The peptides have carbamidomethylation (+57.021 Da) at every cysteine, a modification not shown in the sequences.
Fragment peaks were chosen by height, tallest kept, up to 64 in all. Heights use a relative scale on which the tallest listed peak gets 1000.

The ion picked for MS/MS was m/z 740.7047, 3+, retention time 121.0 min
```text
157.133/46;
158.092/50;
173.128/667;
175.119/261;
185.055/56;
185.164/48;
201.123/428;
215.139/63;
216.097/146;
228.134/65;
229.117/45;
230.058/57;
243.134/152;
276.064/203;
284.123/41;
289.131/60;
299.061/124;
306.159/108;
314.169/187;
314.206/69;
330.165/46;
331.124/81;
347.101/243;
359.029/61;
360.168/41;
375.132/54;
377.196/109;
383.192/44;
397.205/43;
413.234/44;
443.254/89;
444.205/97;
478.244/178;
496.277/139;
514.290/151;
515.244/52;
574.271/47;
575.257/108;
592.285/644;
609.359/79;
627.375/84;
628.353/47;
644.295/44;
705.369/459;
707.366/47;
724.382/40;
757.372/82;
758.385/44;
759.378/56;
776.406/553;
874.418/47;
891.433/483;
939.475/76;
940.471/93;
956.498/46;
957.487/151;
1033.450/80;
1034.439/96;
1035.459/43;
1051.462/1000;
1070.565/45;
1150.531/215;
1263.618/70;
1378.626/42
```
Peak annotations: y1 +R (175.119) | y2 +M (306.159) | y3 +A (377.196) | y4 +T (478.244) | y5 +N (592.285) | y6 +I (705.369) | y7 +A (776.406) | y8 +D (891.433) | y9 +C (1051.462) | y10 +V (1150.531) | y11 +L (1263.618) | b2 +TV (201.123) | b3 +L (314.206) | b4 +E (443.254) | b5 +A (514.290) | b6 +L (627.375) | b9 +NTD (957.487) | b10 +L (1070.565) | y1-NH3 (158.092) | y2-NH3 (289.131) | y3-NH3 (360.168) | y5-H2O (574.271) | y5-NH3 (575.257) | y7-NH3 (759.378) | y9-H2O (1033.450) | y9-NH3 (1034.439) | b5-H2O (496.277) | b6-H2O (609.359) | b7-NH3 (724.382) | b9-H2O (939.475) | a2 (173.128) | int. LE-CO (215.139) | int. NT (216.097) | int. LN (228.134) | int. DL (229.117) | int. LE (243.134) | int. CD (276.064) | int. LEA (314.169) | int. TDL (330.165) | int. NTD (331.124) | int. CDA (347.101) | int. VCD (375.132) | int. LNTD (444.205)
Candidate: TVLEALNTDLVCDAINTAMR (almost certain, 99%)
Elemental formula: C92H158N26O33S2; Calculated monoisotopic mass: 2219.0926 Da

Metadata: Recorded for this sample: organism: human gut metagenome; material: feces. The peptides result from digestion with trypsin. Measurements were performed with Q Exactive HF as the instrument.